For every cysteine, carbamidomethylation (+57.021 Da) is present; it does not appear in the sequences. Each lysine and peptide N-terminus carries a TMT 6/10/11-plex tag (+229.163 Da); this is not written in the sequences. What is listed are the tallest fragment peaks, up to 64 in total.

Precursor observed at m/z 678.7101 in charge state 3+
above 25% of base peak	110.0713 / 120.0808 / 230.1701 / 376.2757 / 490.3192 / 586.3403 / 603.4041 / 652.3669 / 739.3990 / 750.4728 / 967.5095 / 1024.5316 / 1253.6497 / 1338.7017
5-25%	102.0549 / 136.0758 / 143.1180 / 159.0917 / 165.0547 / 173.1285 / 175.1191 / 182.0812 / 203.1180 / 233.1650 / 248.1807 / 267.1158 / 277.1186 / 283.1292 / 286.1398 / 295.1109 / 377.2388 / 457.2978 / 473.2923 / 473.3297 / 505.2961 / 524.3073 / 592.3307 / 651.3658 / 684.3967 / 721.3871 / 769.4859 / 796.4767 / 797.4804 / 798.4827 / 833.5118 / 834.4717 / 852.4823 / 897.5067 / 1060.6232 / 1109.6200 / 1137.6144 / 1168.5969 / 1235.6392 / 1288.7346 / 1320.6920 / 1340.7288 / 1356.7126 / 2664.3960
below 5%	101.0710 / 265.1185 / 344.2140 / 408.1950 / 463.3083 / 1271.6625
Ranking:
#1 FFQSLDGIM[+15.9949]FINK | 99%
Theoretical neutral mass: 2033.1062 Da | Precursor mass error: +1.1 ppm | Matched intensity: 56% | Bonds covered: 12 of 12 | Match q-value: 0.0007 | From protein: Serine protease inhibitor Kazal-type 5 (SPINK5, Q9NQ38) | Residues: 50-62 | Taxon: Homo sapiens | Measured neutral mass: 2033.108 Da | Order taken from the database: none
Interpreted peaks: 101.07 [imm Q], 120.08 [imm F], 230.17 [cleaved tag], 267.12 [internal M[+15.9949]F-CO], 286.14 [internal LDG], 295.11 [internal M[+15.9949]F], 376.28 [y1], 377.24 [b1], 408.20 [internal IM[+15.9949]F], 473.29 [y2-NH3], 490.32 [y2], 524.31 [b2], 603.40 [y3], 652.37 [b3], 721.39 [b4-H2O], 739.40 [b4], 750.47 [y4], 833.51 [y5-CH4SO], 834.47 [b5-H2O], 852.48 [b5], 897.51 [y5], 967.51 [b6], 1024.53 [b7], 1109.62 [a8], 1137.61 [b8]

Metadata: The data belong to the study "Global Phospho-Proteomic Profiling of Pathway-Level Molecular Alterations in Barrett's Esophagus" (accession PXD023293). The sample under study is from Homo sapiens. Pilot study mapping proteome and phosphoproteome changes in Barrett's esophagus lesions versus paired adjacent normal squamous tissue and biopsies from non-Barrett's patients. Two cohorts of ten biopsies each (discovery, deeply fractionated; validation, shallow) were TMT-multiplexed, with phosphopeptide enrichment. Sample details: material: esophageal biopsy; multiplexed: Barrett's esophagus, paired adjacent normal and non-Barrett's control biopsies. Proteolysis: trypsin. The measurements were made on Q Exactive HF-X. Fragment peaks have been charge-reduced to 1+ wherever their charge could be determined.